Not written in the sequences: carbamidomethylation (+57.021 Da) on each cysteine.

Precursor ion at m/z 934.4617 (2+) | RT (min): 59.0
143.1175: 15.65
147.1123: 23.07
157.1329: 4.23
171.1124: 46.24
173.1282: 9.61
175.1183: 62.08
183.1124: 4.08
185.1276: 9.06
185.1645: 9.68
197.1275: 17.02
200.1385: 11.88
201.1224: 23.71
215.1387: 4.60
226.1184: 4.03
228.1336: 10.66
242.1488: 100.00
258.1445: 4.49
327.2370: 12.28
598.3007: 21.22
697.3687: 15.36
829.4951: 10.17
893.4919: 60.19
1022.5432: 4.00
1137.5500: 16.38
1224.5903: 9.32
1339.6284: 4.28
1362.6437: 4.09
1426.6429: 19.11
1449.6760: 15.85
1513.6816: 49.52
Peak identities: 175.1183 = y1, 598.3007 = y4, 697.3687 = y5, 893.4919 = y7, 1022.5432 = y8, 1137.5500 = y9, 1224.5903 = y10, 1339.6284 = y11, 1426.6429 = y12, 1513.6816 = y13, 171.1124 = b2, 242.1488 = b3, 829.4951 = y7-64, 1362.6437 = y12-64, 1449.6760 = y13-64, 143.1175 = a2, 157.1329 = internal LA-28, 173.1282 = internal IS-28, 183.1124 = internal IS-18, 185.1276 = internal LA, 197.1275 = internal PV, 201.1224 = internal IS
ID: GLAISSDSDEPVVM[+15.9949]YLR
Posterior probability: 99%
Chemical formula: C80H130N20O29S
Mass error: +3.0 ppm
Share of listed intensity explained: 87%
Bond coverage: 12 of 16
Order not fixed by the main ion series: G1-L2, P11-V12, M14-L16

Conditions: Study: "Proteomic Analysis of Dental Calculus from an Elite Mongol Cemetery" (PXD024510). Conditions of this sample: organism: Homo sapiens; material: dental calculus (archaeological); extract: SP3 protein extraction, trypsin digest. Digestion was done with trypsin. Spectra from Q Exactive.